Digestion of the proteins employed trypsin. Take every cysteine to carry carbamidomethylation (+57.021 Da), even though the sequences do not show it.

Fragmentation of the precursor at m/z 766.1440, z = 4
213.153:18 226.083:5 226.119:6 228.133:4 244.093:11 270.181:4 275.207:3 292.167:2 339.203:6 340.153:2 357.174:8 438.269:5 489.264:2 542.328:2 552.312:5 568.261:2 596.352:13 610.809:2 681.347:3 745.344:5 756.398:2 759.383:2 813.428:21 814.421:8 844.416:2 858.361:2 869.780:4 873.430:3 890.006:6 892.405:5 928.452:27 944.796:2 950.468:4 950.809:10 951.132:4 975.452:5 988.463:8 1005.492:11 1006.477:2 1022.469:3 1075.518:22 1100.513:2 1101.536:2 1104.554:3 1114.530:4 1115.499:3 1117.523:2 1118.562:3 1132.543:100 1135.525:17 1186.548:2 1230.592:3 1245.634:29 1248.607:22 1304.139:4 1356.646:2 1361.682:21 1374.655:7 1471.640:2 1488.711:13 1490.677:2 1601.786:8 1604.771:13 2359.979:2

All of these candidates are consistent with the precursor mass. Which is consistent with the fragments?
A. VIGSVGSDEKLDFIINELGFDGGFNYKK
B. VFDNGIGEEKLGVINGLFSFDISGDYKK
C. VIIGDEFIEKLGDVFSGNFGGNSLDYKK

A - VIGSVGSDEKLDFIINELGFDGGFNYKK.

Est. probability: 99%
Ions assigned: 226.083 -> internal-NE-H2O; 228.133 -> internal-IN; 244.093 -> internal-NE; 270.181 -> b3; 275.207 -> y2; 292.167 -> internal-YK; 339.203 -> b4-H2O; 357.174 -> internal-INE; 438.269 -> y3; 552.312 -> y4; 756.398 -> y6; 813.428 -> y7; 844.416 -> b9; 928.452 -> y8; 950.468 -> y26+++; 950.809 -> y26+++ iso1; 1075.518 -> y9; 1114.530 -> y10-H2O; 1115.499 -> y10-NH3; 1132.543 -> y10; 1245.634 -> y11; 1304.139 -> b25-NH3++; 1356.646 -> y12-H2O; 1374.655 -> y12; 1488.711 -> y13; 1601.786 -> y14